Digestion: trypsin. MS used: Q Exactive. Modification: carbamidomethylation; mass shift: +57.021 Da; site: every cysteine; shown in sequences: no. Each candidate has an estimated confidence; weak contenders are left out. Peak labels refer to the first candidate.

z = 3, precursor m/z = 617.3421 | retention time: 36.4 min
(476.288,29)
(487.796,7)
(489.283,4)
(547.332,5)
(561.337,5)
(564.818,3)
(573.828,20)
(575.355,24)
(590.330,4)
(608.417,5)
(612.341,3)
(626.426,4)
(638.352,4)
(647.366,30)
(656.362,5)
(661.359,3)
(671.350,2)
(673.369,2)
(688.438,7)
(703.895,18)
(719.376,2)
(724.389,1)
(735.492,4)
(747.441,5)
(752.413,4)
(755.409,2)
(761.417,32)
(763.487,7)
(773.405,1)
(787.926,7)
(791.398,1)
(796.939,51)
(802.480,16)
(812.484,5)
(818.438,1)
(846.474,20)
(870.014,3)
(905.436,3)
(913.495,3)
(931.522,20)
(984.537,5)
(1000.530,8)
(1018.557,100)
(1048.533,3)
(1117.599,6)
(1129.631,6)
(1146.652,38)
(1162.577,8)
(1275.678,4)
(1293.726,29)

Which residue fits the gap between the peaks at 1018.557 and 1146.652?
The separation is 128.095, consistent with lysine (K) at residue mass 128.095.

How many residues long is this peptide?
Length: 17 residues.

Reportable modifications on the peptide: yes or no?
Negative.

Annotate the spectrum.
476.29 (y4) | 575.36 (y5) | 688.44 (y6) | 802.48 (y7) | 931.52 (y8) | 1018.56 (y9) | 1146.65 (y10) | 573.83 (y10^2) | 1293.73 (y11) | 647.37 (y11^2) | 761.42 (y13^2) | 796.94 (y14^2) | 846.47 (y15^2) | 1048.53 (b10) | 1162.58 (b11) | 1275.68 (b12) | 1129.63 (y10-NH3) | 564.82 (y10-H2O^2) | 638.35 (y11-H2O^2) | 752.41 (y13-H2O^2) | 787.93 (y14-H2O^2)

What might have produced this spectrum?
SAVADIFKSENLVTLSR (confidence 0.99)

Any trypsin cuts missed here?
Yes: after K8 (1 in all).

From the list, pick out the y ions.
y4, y5, y6, y7, y8, y9, y10, y11, y13, y14 and y15.

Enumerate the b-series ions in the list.
b10, b11 and b12.

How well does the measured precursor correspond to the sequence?
By calculation the m/z is 617.3388, which means an error of +5.4 ppm.